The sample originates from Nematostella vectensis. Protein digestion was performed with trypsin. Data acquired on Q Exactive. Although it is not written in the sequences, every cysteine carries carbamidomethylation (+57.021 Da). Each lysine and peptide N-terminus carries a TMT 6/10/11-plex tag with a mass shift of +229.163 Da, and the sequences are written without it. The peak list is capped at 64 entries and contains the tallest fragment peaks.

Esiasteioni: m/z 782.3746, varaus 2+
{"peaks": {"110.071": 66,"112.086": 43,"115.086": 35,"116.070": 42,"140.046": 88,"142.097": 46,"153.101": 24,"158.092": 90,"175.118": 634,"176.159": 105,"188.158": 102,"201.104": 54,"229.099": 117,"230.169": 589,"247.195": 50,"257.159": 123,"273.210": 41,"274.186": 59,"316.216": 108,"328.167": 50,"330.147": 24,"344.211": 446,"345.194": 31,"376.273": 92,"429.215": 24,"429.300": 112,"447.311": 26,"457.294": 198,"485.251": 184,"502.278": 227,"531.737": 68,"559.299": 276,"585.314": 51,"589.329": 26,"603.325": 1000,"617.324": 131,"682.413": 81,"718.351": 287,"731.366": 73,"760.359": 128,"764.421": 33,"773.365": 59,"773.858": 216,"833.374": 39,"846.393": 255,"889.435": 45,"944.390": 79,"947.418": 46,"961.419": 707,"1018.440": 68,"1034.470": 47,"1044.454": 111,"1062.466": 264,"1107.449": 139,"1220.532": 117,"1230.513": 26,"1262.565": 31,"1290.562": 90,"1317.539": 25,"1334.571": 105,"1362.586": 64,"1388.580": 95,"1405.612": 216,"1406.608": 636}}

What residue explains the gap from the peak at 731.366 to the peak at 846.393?
The gap amounts to 115.027; the matching residue is aspartate (D) at residue mass 115.027.

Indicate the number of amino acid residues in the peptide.
Residue count: 11.

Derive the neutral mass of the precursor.
First m/z − 1.00728, then × 2: 1562.735 Da.

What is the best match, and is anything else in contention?
NLCNDDTPMVR, high, 99%

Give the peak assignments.
112.086,imm R-NH3
158.092,y1-NH3
175.118,y1
201.104,int(PM-CO)
229.099,int(PM)
230.169,tag ion
257.159,y2-NH3
274.186,y2
316.216,a1
328.167,int(PMV)
330.147,int(TPM)
344.211,b1
429.215,int(TPMV)
429.300,a2
457.294,b2
485.251,y4-NH3
502.278,y4
585.314,y5-H2O
589.329,a3
603.325,y5
617.324,b3
718.351,y6
731.366,b4
773.365,precursor-H2O++
773.858,precursor-NH3++
833.374,y7
846.393,b5
944.390,b6-NH3
947.418,y8
961.419,b6
1034.470,a7
1044.454,b7-H2O
1062.466,b7
1107.449,y9
1220.532,y10
1262.565,a9
1290.562,b9

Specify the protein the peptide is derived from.
Phosphatase PP2A regulatory subunit A/Splicing factor 3B subunit 1-like HEAT repeat domain-containing protein (NEMVEDRAFT_v1g237453, A7SRI7), residues 172 to 182.

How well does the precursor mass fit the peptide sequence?
That is an error of -2.4 ppm, since the calculated m/z is 782.3765.